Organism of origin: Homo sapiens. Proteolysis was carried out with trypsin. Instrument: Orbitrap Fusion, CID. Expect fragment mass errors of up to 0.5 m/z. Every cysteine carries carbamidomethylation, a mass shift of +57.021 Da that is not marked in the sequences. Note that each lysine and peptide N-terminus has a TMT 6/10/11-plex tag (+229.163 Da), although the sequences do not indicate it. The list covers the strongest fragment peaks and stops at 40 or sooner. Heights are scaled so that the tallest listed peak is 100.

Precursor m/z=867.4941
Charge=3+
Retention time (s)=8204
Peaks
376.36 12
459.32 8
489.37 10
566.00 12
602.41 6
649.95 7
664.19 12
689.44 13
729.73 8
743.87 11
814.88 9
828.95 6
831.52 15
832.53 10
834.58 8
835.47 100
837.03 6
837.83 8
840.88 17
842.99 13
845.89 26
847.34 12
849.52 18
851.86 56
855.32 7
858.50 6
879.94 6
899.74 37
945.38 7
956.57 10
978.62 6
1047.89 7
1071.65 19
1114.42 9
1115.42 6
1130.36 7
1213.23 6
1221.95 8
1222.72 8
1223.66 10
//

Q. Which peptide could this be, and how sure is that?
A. NDGEKQPVCTNPLSILK (99%)

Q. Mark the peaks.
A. 851.86 (b11^2), 899.74 (y6), 1071.65 (y15^2), 689.44 (y4), 664.19 (b8^2), 376.36 (y1), 566.00 (b6^2), 743.87 (b9^2), 489.37 (y2), 956.57 (b13^2), 459.32 (b2), 978.62 (y13^2), 602.41 (y3)

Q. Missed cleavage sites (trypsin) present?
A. Total missed: 1 (after K5).